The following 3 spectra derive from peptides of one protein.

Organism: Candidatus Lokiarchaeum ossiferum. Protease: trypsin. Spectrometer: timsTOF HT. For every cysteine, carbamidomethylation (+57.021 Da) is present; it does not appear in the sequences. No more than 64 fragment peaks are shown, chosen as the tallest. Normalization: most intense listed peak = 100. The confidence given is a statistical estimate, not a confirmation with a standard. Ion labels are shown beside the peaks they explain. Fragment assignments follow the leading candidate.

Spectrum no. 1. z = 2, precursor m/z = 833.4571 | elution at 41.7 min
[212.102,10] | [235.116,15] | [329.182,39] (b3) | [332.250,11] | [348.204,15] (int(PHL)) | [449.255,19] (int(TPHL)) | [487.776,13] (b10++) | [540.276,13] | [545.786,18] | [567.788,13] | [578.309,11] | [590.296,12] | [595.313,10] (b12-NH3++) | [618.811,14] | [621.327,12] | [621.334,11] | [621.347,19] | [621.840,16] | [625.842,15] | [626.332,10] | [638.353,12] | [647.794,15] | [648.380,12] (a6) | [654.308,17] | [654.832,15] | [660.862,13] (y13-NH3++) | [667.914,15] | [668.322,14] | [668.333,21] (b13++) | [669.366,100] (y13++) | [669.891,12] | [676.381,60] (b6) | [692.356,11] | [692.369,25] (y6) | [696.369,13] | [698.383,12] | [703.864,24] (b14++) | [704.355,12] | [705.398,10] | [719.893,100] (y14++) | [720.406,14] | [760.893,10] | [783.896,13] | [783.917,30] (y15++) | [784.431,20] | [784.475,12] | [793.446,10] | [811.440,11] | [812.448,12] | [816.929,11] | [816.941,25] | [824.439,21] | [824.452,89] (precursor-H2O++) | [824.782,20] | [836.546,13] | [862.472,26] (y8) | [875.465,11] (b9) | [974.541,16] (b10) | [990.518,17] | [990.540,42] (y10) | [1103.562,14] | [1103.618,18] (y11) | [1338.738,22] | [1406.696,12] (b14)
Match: VQTPHLGAAVMTEAIK
Reliability: confident, 99%

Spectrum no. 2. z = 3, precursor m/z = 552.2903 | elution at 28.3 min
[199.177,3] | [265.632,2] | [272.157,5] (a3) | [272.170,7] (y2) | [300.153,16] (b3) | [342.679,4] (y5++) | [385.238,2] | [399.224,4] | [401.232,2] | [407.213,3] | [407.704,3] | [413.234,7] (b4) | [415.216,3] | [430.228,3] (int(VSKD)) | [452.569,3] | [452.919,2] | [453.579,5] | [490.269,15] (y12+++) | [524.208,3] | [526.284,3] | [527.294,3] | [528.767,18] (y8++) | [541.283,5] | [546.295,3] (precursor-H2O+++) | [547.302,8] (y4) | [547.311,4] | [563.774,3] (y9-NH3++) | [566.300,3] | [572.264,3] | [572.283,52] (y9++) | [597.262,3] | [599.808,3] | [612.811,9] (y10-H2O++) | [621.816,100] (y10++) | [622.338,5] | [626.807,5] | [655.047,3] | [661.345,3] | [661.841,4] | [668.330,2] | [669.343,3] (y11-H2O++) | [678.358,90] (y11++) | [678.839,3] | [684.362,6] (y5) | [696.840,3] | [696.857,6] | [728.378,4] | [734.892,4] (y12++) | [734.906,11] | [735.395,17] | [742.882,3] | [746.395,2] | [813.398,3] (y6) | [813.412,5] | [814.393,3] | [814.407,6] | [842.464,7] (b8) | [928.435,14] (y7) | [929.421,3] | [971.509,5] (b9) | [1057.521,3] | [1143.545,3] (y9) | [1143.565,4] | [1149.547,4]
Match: GEIIVSKDEHFQPR
Reliability: confident, 99%

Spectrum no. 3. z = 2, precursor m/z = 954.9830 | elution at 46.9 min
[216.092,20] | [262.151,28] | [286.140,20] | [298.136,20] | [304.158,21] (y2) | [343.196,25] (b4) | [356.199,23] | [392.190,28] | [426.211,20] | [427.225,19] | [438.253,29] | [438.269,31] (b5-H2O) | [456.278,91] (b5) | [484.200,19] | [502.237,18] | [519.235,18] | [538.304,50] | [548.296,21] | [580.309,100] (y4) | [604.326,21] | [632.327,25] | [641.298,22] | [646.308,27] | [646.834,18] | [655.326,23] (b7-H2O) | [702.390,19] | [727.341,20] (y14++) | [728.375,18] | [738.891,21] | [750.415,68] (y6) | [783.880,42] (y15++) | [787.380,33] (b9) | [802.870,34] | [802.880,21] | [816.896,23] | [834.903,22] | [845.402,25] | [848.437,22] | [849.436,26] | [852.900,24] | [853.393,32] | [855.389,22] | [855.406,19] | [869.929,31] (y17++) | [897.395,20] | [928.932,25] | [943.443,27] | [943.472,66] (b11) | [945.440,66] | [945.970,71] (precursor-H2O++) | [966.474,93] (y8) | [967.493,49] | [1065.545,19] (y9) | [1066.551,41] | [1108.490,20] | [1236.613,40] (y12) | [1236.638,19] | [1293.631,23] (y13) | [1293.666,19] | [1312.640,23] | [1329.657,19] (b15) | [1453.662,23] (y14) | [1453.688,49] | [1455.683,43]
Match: GLATLCGGGGVSEAVYLER
Reliability: confident, 99%

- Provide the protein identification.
  3-ketoacyl-CoA thiolase (NEF87_001581, A0ABY6HP46).

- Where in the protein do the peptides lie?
  VQTPHLGAAVMTEAIK (93-108), GEIIVSKDEHFQPR (294-307), GLATLCGGGGVSEAVYLER (459-477).

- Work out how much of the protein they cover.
  Of 478 residues, they cover 49 (10%).